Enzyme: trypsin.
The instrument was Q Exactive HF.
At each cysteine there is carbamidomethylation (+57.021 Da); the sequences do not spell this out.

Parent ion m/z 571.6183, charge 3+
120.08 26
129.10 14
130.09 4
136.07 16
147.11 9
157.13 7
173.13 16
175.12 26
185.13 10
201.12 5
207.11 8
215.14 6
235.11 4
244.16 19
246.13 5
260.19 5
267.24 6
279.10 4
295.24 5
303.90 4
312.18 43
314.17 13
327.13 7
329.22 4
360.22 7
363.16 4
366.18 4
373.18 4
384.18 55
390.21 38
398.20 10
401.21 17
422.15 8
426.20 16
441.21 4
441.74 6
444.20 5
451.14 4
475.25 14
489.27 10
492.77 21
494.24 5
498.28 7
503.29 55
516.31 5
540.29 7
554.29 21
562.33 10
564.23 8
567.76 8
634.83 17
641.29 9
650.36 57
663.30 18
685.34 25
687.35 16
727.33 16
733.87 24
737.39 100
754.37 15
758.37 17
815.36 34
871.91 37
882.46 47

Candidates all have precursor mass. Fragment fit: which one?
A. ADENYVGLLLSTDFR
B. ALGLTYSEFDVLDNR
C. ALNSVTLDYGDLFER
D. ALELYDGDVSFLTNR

Candidate D: ALELYDGDVSFLTNR. Matches (b and y ions) = 1 for A, 2 for B, 2 for C and 7 for D.

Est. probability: 99%
Peak annotations: 737.39 is y6 | 650.36 is y5 | 503.29 is y4 | 390.21 is y3 | 120.08 is immonium F | 175.12 is y1 | 136.07 is immonium Y | 314.17 is b3 | 185.13 is b2 | 157.13 is a2 | 451.14 is internal-YDGD | 373.18 is y3-NH3